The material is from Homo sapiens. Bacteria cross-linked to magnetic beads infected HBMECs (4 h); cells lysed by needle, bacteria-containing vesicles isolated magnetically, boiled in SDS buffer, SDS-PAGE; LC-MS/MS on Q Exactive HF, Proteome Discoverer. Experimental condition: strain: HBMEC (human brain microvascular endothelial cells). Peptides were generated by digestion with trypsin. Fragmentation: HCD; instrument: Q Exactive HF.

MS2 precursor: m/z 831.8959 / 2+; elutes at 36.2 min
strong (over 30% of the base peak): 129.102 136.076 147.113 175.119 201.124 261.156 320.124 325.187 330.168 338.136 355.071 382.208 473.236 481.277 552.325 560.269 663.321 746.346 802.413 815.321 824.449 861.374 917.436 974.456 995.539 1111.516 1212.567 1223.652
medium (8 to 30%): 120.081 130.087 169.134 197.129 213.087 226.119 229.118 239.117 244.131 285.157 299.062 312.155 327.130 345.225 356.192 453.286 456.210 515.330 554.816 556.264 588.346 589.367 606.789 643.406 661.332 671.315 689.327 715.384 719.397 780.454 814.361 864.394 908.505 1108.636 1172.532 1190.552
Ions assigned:
147.113: y1+ +K
261.156: y2+ +N
473.236: y4+ +PD
560.269: y5+ +S
746.346: y6+ +W
861.374: y7+ +D
974.456: y8+ +L
1111.516: y9+ +H
556.264: y9++
1212.567: y10+ +T
606.789: y10++
663.321: y11++ +I
338.136: b3+ +SSY
689.327: b6+ +ITH
802.413: b7+ +L
917.436: b8+ +D
1190.552: b10+ +WS
129.102: y1-H2O+
130.087: y1-NH3+
244.131: y2-NH3+
456.210: y4-NH3+
320.124: b3-H2O+
671.315: b6-H2O+
1172.532: b10-H2O+
661.332: a6+
201.124: int. LD-CO
213.087: int. PD
229.118: int. LD
327.130: int. PDN
136.076: immonium Y
Suggested sequence: SSYITHLDWSPDNK, high, 99%
Theoretical neutral mass: 1661.7686 Da
Mass error: +5.2 ppm
Bonds covered: 10 of 13
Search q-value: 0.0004
Source protein: Echinoderm microtubule-associated protein-like 4 (EML4, Q9HC35)
Residues: 721-734
Observed mass: 1661.777 Da
Termini: one end was not made by the enzyme
Stretches of unproven order: S1-Y3, P11-D12